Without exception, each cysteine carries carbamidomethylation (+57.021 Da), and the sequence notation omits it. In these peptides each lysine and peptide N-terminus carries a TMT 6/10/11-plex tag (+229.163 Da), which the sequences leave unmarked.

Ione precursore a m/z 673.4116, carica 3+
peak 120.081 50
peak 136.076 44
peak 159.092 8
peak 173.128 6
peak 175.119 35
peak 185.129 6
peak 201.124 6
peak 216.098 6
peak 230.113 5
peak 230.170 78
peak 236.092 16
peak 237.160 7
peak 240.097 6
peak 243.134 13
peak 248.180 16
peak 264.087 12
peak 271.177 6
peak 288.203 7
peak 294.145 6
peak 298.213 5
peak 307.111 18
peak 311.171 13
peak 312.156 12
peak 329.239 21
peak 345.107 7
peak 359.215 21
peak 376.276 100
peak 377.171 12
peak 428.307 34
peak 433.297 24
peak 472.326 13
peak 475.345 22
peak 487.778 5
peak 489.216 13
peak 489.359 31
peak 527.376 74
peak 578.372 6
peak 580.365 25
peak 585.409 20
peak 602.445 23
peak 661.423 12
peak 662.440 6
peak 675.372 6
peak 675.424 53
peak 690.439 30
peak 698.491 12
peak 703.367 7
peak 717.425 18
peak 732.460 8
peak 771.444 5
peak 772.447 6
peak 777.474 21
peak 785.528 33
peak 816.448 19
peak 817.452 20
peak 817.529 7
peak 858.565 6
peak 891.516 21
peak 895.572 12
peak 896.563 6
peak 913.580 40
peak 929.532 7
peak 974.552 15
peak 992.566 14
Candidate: VVVYSNTIQSIIAIIR
Certainty: very high, 99%
Competing matches: none close
Modified residues: only the fixed ones; Formula: C90[13C]4H161N22[15N]O25; Cleavages seen: 14 of 15; Taxon: Homo sapiens; Measured neutral mass: 2017.213 Da; Order not shown by the fragments: A13-I14
Peak identities:
230.170,intact tag
527.376,b3
136.076,immonium Y
913.580,y8
175.119,y1
428.307,b2
785.528,y7
690.439,b4
777.474,b5
891.516,b6
329.239,b1
585.409,y5
974.552,b7-H2O
992.566,b7
472.326,y4
698.491,y6
895.572,y8-H2O
288.203,y2
271.177,y2-NH3
662.440,a4
896.563,y8-NH3
298.213,internal IIA

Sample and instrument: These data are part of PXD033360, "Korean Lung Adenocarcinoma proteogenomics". The material is from Homo sapiens. Experimental condition: material: lung tissue; clinical group: never-smoker lung adenocarcinoma without EGFR or ALK alteration; extract: tryptic peptides, high-pH reversed-phase fraction, global proteome; fraction: 14. Digestion of the proteins employed trypsin. These are HCD spectra acquired on Q Exactive.